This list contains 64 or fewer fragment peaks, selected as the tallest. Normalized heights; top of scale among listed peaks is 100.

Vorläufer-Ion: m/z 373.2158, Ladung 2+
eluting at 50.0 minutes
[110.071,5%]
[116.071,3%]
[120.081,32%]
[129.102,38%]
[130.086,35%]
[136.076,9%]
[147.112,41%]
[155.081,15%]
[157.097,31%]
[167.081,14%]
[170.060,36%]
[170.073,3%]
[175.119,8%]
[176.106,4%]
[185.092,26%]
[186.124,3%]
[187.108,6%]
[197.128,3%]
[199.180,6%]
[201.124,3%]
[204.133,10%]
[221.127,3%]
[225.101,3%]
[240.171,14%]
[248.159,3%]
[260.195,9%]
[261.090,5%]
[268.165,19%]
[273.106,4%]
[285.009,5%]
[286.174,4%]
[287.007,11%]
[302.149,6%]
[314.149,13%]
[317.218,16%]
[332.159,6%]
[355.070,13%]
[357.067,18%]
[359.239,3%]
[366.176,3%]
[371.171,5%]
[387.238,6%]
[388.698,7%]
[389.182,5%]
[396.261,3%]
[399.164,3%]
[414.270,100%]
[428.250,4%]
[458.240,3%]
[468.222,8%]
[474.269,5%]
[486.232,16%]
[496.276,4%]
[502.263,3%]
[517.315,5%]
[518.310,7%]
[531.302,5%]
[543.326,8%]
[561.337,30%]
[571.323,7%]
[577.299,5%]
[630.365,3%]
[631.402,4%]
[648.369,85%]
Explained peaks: 414.27 (y4), 648.37 (y6), 147.11 (y1), 129.10 (y1-H2O), 130.09 (y1-NH3), 120.08 (imm(F)), 157.10 (a2), 561.34 (y5), 185.09 (b2), 268.17 (int PGI), 317.22 (y3), 486.23 (b5), 155.08 (int PG), 167.08 (b2-H2O), 314.15 (b3-H2O), 260.20 (y2), 468.22 (b5-H2O), 302.15 (int FPG), 332.16 (b3), 389.18 (int SFPG), 396.26 (y4-H2O), 458.24 (a5)
First choice: PSFPGIK (0.99)
Mods: none
Mass error: +0.0 ppm
Bonds covered: 6 of 6
Source protein: Lipoyl-binding domain-containing protein (AXG93_1335s1120, A0A176W7L6)
Position in protein: 292-298
Residues whose order the peaks leave open: none

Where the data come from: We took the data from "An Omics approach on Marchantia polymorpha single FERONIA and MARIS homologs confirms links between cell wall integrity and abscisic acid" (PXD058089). Sample organism: Marchantia polymorpha. Recorded for this sample: run type: fraction series; material: thallus with rhizoids; pooled conditions: Tak-1, Tak-2, Mpfer-1, Mpmri-1; extract: strong cation exchange fractionation; fraction: SCX fraction 8. Peptides were generated by digestion with trypsin. These are HCD spectra acquired on Q Exactive Plus.